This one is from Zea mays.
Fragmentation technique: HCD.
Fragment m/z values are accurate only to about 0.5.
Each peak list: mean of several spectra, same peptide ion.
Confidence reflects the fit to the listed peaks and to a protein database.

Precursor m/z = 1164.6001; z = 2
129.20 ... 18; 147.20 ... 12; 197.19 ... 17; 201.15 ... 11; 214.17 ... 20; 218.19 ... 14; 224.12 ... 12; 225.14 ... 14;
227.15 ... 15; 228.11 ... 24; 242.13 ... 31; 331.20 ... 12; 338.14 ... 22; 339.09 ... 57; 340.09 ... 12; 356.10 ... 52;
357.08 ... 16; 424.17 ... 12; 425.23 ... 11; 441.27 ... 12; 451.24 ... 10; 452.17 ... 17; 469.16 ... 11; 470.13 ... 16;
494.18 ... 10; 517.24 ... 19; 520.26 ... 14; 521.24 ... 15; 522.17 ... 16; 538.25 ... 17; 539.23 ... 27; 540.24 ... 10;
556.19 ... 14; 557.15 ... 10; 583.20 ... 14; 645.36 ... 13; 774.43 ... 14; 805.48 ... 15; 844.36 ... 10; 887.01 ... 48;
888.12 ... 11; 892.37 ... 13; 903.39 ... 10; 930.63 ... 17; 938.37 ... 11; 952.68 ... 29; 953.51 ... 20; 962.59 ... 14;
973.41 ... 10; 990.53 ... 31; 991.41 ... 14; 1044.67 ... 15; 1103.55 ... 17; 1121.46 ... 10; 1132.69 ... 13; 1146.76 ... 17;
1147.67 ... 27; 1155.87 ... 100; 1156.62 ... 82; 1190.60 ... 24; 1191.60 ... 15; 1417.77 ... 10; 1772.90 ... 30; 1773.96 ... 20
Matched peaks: 147.20 = y1 +K; 218.19 = y2 +A; 331.20 = y3 +I; 517.24 = y5 +GE; 645.36 = y6 +K; 774.43 = y7 +E; 903.39 = y8 +E; 990.53 = y9 +S; 1103.55 = y10 +L; 1190.60 = y11 +S; 1417.77 = y13 +NL; 1772.90 = y16 +PEE; 887.01 = y16++; 930.63 = y17++ +S; 242.13 = b2 +QL; 356.10 = b3 +N; 469.16 = b4 +L; 556.19 = b5 +S; 201.15 = y2-NH3; 973.41 = y9-NH3; 224.12 = b2-H2O; 225.14 = b2-NH3; 338.14 = b3-H2O; 339.09 = b3-NH3; 451.24 = b4-H2O; 452.17 = b4-NH3; 538.25 = b5-H2O; 539.23 = b5-NH3; 1121.46 = b10-NH3; 214.17 = a2; 441.27 = a4; 1155.87 = prec-H2O++; 357.08 = b3 13C; 540.24 = b5-NH3 13C; 991.41 = y9 13C; 1191.60 = y11 13C; 1773.96 = y16 13C
Possible identities: {"QLNLSPEENLSLSEEKGEIAK": "very strong"}
Modifications: none; Chemical formula: C99H166N26O38; Calculated mass: 2327.1856 Da; Explained intensity: 62%; Bonds covered: 15 of 20